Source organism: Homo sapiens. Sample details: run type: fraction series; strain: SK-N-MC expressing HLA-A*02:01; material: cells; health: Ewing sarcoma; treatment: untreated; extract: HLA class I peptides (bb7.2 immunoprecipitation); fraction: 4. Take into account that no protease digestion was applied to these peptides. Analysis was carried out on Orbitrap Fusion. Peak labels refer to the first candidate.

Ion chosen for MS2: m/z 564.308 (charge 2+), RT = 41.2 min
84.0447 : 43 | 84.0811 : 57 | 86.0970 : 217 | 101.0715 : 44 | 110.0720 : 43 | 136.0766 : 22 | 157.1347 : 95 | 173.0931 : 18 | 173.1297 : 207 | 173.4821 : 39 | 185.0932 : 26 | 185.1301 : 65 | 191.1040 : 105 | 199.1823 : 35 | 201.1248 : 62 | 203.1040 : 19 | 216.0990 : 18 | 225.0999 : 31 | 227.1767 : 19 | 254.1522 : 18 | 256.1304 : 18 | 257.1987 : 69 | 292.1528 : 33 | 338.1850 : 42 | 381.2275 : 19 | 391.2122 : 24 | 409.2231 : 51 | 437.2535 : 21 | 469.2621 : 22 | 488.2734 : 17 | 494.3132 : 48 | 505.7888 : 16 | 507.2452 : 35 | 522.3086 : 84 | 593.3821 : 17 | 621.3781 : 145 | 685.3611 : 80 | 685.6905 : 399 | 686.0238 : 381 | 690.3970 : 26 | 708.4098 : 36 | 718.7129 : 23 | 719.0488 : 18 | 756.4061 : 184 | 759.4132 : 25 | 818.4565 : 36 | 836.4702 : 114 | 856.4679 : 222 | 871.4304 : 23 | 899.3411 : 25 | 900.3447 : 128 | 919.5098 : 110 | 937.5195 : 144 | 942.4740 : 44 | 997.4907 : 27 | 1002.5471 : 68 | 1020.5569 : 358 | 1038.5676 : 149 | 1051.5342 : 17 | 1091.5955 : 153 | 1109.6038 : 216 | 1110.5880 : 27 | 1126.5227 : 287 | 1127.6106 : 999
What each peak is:
191.1040 → y2 +TA
292.1528 → y3 +T
507.2452 → y5 +SQ
856.4679 → y8 +HLV
185.1301 → b2 +AL
409.2231 → b4 +SH
522.3086 → b5 +L
621.3781 → b6 +V
708.4098 → b7 +S
836.4702 → b8 +Q
937.5195 → b9 +T
469.2621 → b9 2+
1038.5676 → b10 +T
173.0931 → y2-H2O
254.1522 → b3-H2O
391.2122 → b4-H2O
690.3970 → b7-H2O
818.4565 → b8-H2O
919.5098 → b9-H2O
1020.5569 → b10-H2O
157.1347 → a2
381.2275 → a4
494.3132 → a5
593.3821 → a6
1127.6106 → precursor
338.1850 → int. LSH
437.2535 → int. SHLV
84.0447 → Imm-Q-NH3
86.0970 → Imm-L/I
101.0715 → Imm-Q
110.0720 → Imm-H
Peptide candidates:
1) ALSHLVSQTTA, probability 0.99
Chemical formula: C48H82N14O17; Calculated monoisotopic mass: 1126.5982 Da; Matched intensity: 55%; Source protein: Nuclear receptor coactivator 5 (NCOA5, Q9HCD5); Location: 553-563; Neutral mass: 1126.601 Da; Residues whose order the peaks leave open: A1-L2